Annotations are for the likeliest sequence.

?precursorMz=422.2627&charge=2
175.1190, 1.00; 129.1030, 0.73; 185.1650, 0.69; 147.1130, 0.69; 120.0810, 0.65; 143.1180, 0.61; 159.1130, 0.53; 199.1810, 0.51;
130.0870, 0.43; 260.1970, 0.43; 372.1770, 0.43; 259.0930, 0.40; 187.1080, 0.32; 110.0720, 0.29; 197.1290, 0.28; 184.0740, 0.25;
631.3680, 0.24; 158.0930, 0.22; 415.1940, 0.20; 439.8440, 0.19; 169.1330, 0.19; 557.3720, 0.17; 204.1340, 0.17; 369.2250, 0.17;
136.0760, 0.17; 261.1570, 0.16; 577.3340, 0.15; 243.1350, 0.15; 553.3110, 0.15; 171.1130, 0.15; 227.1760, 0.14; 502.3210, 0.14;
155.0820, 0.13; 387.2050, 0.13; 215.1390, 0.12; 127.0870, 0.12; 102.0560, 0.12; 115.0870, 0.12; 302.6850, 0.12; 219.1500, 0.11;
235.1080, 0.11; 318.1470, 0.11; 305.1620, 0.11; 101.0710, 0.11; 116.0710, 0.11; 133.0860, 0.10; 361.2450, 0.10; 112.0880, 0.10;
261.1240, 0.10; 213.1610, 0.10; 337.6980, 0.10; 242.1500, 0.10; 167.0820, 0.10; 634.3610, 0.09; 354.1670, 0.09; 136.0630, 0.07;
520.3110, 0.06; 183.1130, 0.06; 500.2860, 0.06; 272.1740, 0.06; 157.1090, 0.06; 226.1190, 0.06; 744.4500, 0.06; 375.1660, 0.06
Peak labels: y1+ +K (147.1130), y2+ +I (260.1970), y4+ +EI (502.3210), y5+ +E (631.3680), y6+ +I (744.4500), b2+ +VI (213.1610), y1-H2O+ (129.1030), y1-NH3+ (130.0870), a2+ (185.1650), imm(E) (102.0560)
Best hit: VIEEIIK, strong
Elemental formula: C39H70N8O12; Monoisotopic mass: 842.5113 Da; Mass error: -0.6 ppm; Intensity explained: 26%; Order taken from the database: E4-I5

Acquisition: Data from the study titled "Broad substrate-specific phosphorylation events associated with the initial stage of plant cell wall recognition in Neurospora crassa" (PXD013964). The sample comes from Neurospora crassa. The sample: strain: FGSC 2489; genotype: wild type; medium: Vogel's salts, pre-grown on 2% sucrose; treatment: glucomannodextrins; dose: 2 mM; time: 2 minute; extract: IMAC phosphopeptide enrichment. Proteolysis: trypsin. The spectra were recorded on Q Exactive.